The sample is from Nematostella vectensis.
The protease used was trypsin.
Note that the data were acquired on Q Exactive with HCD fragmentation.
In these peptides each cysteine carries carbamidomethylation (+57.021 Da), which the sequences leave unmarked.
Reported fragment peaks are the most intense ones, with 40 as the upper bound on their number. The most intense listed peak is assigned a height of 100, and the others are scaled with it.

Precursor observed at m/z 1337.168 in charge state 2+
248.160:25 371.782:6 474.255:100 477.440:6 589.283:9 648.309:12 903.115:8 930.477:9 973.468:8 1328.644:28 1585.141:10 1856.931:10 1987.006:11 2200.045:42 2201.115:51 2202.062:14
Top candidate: RDNYVPEVSALEQELIEVDPETK (highly likely)
Monoisotopic mass: 2672.3181 Da
Backbone bonds with an ion: 7 of 22
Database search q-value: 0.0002
Source protein: Small ribosomal subunit protein eS17 (NEMVEDRAFT_v1g192160, A7SPQ4)
Fragment annotation:
248.160 y2 +TK
474.255 y4 +PE
589.283 y5 +D
930.477 y8 +IEV
648.309 b5
973.468 b8 +PEV
1856.931 b16
1328.644 p-17^2